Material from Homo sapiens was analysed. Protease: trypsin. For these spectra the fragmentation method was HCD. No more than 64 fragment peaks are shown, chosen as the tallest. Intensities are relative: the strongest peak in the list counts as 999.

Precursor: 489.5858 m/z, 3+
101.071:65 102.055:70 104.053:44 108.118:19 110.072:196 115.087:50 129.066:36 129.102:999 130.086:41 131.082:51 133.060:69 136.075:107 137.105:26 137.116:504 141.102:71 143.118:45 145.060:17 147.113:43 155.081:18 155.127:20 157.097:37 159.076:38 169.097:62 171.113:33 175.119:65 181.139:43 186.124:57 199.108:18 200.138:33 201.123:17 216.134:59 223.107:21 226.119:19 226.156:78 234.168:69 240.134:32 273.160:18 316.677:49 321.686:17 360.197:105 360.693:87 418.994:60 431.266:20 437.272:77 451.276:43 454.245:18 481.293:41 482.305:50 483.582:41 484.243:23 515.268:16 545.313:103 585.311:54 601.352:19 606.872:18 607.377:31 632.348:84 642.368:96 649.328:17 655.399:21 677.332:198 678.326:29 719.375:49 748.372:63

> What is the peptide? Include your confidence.
LGGRSGGYSSGKQGR [secure]

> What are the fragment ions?
| m/z | ion |
|---|---|
| 175.119 | y1 +R |
| 360.197 | y3 +QG |
| 545.313 | y5 +GK |
| 273.160 | y5²⁺ |
| 632.348 | y6 +S |
| 316.677 | y6²⁺ |
| 719.375 | y7 +S |
| 677.332 | y14²⁺ |
| 171.113 | b2 +LG |
| 585.311 | b7 |
| 748.372 | b8 +Y |
| 454.245 | b5-NH3 |
| 143.118 | a2 |
| 200.138 | a3 |
| 483.582 | prec-H2O³⁺ |
| 101.071 | imm(Q) |
| 136.075 | imm(Y) |

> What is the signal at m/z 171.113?
Ion: b2. m/z: 171.113. Corresponds to the first 2 residues (LG), charge 1+.

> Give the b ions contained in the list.
b2, b7 and b8.